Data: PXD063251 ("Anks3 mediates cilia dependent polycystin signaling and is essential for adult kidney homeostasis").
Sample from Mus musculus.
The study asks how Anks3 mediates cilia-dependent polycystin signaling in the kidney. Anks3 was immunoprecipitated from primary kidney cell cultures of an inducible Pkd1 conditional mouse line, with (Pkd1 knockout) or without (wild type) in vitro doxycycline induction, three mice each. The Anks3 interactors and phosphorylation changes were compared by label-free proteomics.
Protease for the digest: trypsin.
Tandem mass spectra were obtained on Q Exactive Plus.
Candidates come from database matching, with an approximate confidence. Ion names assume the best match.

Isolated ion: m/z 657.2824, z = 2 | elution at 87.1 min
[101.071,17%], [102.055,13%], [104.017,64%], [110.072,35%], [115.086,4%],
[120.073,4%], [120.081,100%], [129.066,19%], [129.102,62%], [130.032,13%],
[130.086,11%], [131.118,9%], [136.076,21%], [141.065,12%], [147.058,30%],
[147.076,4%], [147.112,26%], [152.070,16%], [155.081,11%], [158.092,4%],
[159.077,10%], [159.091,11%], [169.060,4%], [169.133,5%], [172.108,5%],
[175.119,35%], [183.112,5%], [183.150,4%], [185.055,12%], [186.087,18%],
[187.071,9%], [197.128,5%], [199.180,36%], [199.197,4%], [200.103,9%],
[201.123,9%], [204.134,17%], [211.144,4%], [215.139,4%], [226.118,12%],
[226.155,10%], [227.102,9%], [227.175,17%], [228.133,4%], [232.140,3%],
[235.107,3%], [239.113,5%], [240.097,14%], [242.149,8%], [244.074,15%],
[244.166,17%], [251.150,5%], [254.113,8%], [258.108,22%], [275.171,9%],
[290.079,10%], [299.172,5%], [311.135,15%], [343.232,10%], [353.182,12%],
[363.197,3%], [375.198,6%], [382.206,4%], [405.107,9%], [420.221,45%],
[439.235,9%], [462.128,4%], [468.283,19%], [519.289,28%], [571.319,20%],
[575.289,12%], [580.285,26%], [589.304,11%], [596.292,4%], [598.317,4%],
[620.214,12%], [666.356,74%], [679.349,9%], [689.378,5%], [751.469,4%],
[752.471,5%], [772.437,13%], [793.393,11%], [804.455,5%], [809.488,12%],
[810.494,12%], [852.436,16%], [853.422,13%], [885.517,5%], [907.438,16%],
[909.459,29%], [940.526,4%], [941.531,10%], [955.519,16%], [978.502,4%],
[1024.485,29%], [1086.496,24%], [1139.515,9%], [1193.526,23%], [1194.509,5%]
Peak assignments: 120.081 immonium F, 147.058 a1, 158.092 y1-NH3, 159.091 immonium W, 175.119 y1, 290.079 b2, 363.197 y3, 405.107 b3, 420.221 y4, 462.128 b4, 519.289 y5, 666.356 y6, 852.436 y7, 909.459 y8, 1024.485 y9, 1139.515 y10
Peptide: C(pam)DDGWFVGTSR
How sure: 90%
Close rivals: nothing close
Modifications: propionamide on C1
Elemental formula: C56H80N16O19S
Precursor mass error: -0.3 ppm
Intensity explained: 30%
Bonds covered: 9 of 10
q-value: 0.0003
Measured neutral mass: 1312.550 Da